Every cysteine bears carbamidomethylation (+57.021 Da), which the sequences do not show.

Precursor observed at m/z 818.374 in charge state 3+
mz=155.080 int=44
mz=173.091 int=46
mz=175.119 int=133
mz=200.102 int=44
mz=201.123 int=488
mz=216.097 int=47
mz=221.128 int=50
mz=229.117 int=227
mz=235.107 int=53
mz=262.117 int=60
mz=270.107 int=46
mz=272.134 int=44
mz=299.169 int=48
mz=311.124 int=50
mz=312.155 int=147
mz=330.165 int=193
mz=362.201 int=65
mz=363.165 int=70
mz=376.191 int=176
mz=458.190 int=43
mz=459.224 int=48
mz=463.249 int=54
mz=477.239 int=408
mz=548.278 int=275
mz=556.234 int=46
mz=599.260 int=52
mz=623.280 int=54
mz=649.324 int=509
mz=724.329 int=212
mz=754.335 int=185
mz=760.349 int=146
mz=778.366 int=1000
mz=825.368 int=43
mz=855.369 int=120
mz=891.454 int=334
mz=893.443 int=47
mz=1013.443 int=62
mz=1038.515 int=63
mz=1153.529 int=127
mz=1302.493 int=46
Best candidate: none found

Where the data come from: Peptides were produced with trypsin as the protease. The spectra were recorded on Q Exactive.